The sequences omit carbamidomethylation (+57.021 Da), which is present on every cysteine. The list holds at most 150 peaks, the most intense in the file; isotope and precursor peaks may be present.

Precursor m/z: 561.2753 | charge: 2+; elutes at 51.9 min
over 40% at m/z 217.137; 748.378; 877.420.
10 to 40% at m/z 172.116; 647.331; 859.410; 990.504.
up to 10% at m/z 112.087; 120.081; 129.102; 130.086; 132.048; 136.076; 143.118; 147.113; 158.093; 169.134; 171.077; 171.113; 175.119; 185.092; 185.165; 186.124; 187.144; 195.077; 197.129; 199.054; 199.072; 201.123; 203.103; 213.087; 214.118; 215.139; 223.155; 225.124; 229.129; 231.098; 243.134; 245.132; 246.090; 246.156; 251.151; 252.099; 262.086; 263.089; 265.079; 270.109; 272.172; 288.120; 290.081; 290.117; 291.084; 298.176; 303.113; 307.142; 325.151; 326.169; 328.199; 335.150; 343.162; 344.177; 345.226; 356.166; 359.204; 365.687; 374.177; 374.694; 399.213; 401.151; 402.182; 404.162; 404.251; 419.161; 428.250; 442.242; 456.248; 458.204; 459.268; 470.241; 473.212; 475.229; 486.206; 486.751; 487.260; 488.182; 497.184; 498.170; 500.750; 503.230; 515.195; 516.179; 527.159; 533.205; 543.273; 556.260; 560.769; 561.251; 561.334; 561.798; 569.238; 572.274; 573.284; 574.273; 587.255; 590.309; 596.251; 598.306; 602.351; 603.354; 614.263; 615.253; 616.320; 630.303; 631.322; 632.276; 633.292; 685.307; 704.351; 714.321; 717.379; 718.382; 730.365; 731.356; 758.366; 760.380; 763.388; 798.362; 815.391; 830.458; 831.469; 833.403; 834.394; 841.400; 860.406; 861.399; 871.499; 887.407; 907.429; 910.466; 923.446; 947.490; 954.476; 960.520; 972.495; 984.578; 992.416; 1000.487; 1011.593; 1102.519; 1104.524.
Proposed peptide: MIETGMNVAR 0.99
Formula: C45H80N14O15S2; Theoretical neutral mass: 1120.5369 Da; Share of listed intensity explained: 78%; Bonds covered: 9 of 9; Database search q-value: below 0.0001; Precursor neutral mass: 1120.536 Da; Residues the ladder does not order: none
Fragment annotation: y1 = 175.119, y2 = 246.156, y3 = 345.226, y4 = 459.268, y5 = 590.309, y6 = 647.331, y7 = 748.378, y7^2 = 374.694, y8 = 877.420, y9 = 990.504, b2 = 245.132, b3 = 374.177, y1-NH3 = 158.093, y2-NH3 = 229.129, y3-NH3 = 328.199, y4-NH3 = 442.242, y5-NH3 = 573.284, y6-NH3 = 630.303, y7-H2O = 730.365, y7-NH3 = 731.356, y7-H2O^2 = 365.687, y8-H2O = 859.410, y9-H2O = 972.495, y9-H2O^2 = 486.751, b3-H2O = 356.166, a2 = 217.137, int. VA-CO = 143.118, int. VA = 171.113, int. NV-CO = 186.124, int. ET-CO = 203.103, int. ET-H2O = 213.087, int. NV = 214.118, int. IE-CO = 215.139, int. IE-H2O = 225.124, int. ET = 231.098, int. IE = 243.134, int. MN = 246.090, int. ETG-H2O = 270.109, int. ETG = 288.120, int. TGM = 290.117, int. GMN = 303.113, int. GMNV = 402.182, int. TGMN = 404.162, int. ETGM = 419.161, Imm-R-NH3 = 112.087, y8-H2O M+1 = 860.406

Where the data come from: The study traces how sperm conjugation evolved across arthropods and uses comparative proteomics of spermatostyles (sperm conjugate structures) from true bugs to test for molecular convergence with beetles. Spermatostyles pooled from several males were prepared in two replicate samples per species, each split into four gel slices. Conditions of this sample: organism: Cuerna striata; material: spermatostyles (pooled from several males); extract: SDS-PAGE gel slice, in-gel tryptic digest; fraction: gel slice 2. Proteins were cut into peptides with trypsin. Acquisition was done on Orbitrap Fusion Lumos.